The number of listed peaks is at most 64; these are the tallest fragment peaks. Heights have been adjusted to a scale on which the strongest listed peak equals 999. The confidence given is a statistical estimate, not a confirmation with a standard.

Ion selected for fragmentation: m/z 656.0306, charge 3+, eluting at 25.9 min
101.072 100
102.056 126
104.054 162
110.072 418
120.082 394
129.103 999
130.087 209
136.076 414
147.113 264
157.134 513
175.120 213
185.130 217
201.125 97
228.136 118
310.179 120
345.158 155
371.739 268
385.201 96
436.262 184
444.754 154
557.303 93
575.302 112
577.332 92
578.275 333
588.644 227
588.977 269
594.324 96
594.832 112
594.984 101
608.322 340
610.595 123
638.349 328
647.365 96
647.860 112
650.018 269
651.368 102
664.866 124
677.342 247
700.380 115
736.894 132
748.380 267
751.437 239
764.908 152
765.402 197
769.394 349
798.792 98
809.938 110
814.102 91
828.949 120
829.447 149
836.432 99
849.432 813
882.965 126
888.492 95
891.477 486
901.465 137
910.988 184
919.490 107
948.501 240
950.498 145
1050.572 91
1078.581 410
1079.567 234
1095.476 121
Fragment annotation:
* 147.113 = y1 +K
* 310.179 = y2 +Y
* 638.349 = y5 +AEK
* 751.437 = y6 +L
* 888.492 = y7 +H
* 444.754 = y7++
* 594.324 = y10++ +GLE
* 809.938 = y13++ +FRQ
* 891.477 = y14++ +Y
* 185.130 = b2 +AL
* 651.368 = b5 +YFR
* 836.432 = b7 +QG
* 1078.581 = b9 +LE
* 608.322 = b10++ +H
* 664.866 = b11++ +L
* 700.380 = b12++ +A
* 764.908 = b13++ +E
* 828.949 = b14++ +K
* 129.103 = y1-H2O
* 130.087 = y1-NH3
* 557.303 = y9-NH3++
* 882.965 = y14-NH3++
* 901.465 = b15-H2O++
* 157.134 = a2
* 1050.572 = a9
* 650.018 = precursor-H2O+++
* 101.072 = imm(Q)
* 102.056 = imm(E)
* 110.072 = imm(H)
* 120.082 = imm(F)
* 136.076 = imm(Y)
* 829.447 = b14++ isotope
Best candidate: ALYFRQGLEHLAEKYK, 0.99
Formula: C92H140N24O24
Calculated monoisotopic mass: 1965.0472 Da
Precursor error: +11.6 ppm
Intensity explained: 56%
Cleavages seen: 12 of 15
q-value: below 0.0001
Protein match: Acetylornithine aminotransferase (argD, A0A8S0W224)
Organism: Acididesulfobacillus acetoxydans
Observed mass: 1965.070 Da
Stretches of unproven order: A1-L2, F4-R5, L8-E9

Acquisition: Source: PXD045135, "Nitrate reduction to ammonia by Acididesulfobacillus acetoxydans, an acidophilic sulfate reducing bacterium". Species sampled: Acididesulfobacillus acetoxydans. Sample details: strain: DSM 29876; material: cells; medium: anoxic basal medium with glycerol and yeast extract; time: mid-exponential phase; treatment: sulfate as electron acceptor (20 mM sulfate). The digestion used trypsin. MS2 spectra: HCD, acquired on Orbitrap Exploris 480.